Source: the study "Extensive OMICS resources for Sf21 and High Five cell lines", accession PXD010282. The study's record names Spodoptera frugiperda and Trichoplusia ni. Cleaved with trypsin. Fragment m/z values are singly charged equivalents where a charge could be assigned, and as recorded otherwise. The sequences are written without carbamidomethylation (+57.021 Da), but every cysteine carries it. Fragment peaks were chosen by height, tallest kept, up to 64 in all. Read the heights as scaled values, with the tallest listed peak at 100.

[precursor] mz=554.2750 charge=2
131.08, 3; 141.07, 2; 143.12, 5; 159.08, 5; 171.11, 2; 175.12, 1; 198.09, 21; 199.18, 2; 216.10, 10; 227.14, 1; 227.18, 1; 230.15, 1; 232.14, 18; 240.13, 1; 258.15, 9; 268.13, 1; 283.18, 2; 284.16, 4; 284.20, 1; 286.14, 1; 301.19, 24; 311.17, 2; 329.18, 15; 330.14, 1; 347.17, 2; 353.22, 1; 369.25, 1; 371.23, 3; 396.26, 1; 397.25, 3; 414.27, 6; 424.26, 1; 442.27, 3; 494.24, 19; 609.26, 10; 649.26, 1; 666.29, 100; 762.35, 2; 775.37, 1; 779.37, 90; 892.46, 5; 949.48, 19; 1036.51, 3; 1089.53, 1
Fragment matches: 175.12 y(1), 232.14 y(2), 347.17 y(3), 494.24 y(4), 609.26 y(5), 666.29 y(6), 779.37 y(7), 892.46 y(8), 949.48 y(9), 1036.51 y(10), 159.08 b(2), 216.10 b(3), 329.18 b(4), 442.27 b(5), 330.14 y(3)-NH3, 649.26 y(6)-NH3, 141.07 b(2)-H2O, 198.09 b(3)-H2O, 311.17 b(4)-H2O, 424.26 b(5)-H2O, 131.08 a(2), 301.19 a(4), 414.27 a(5), 143.12 int(GL-CO), 171.11 int(GL), 199.18 int(LL-CO), 227.18 int(LL), 240.13 int(SGL-H2O), 258.15 int(SGL), 284.20 int(GLL), 286.14 int(LGD), 371.23 int(SGLL)
Candidate: ASGLLGDFDGR, probability 0.99
Mods: none
Molecular formula: C47H74N14O17
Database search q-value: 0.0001
Source protein: Xaa-Pro aminopeptidase ApepP isoform X1 (LOC113508972, A0A7E5X445)
Taxon: Trichoplusia ni
Neutral mass: 1106.535 Da